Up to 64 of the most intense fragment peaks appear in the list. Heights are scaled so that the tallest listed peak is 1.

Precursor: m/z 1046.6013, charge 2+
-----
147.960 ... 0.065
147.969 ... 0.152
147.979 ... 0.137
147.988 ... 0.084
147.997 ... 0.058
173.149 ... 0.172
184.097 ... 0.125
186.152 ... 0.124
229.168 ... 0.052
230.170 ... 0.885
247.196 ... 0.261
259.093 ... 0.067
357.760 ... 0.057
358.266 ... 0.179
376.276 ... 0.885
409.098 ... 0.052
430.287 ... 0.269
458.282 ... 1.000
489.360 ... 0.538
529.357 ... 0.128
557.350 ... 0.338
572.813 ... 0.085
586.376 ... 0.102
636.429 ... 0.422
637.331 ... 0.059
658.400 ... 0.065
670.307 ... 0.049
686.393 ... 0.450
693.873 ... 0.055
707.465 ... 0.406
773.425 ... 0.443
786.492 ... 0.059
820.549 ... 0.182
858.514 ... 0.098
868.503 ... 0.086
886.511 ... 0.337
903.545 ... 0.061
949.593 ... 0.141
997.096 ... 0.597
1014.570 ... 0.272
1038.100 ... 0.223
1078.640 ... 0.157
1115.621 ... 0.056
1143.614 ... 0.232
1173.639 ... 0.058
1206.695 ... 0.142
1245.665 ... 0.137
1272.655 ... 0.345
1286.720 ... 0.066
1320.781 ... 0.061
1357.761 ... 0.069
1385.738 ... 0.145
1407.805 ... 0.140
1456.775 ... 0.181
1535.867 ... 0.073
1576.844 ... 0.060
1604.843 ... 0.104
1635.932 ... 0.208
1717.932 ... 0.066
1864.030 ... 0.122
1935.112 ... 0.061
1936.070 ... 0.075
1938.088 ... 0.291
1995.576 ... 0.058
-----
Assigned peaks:
- 230.170: whole tag
- 259.093: int EE
- 358.266: y1-H2O
- 376.276: y1
- 430.287: a1
- 458.282: b1
- 489.360: y2
- 529.357: a2
- 557.350: b2
- 636.429: y3
- 658.400: a3
- 686.393: b3
- 707.465: y4
- 773.425: b4
- 820.549: y5
- 858.514: a5
- 868.503: b5-H2O
- 886.511: b5
- 949.593: y6
- 1014.570: b6
- 1078.640: y7
- 1115.621: a7
- 1143.614: b7
- 1206.695: y8
- 1272.655: b8
- 1385.738: b9
- 1456.775: b10
- 1535.867: y11
Possible identities:
#1 (+229.16)-K(+100.02)VESLQEEIAFLK(+229.16) | 90%
PTMs: a TMT 6/10/11-plex tag on the N-terminus, succinylation on K1 and a TMT 6/10/11-plex tag on K13
Formula: C90[13C]8H160N18[15N]2O29
Calculated mass: 2091.1869 Da
Bond coverage: 12 of 12
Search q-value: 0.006
Precursor neutral mass: 2091.188 Da

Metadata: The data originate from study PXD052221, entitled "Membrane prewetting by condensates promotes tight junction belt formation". The material is from Canis lupus familiaris. Time-resolved APEX2 proximity proteomics of ZO-1 in MDCK-II cells after a calcium switch, to follow how tight junction composition changes during belt assembly. Samples are compared with the calcium-depleted state (time zero) using TMT10plex labelling. Sample details: strain: MDCK-II. Protease for the digest: trypsin. The experiment used Orbitrap Fusion Lumos as its mass spectrometer.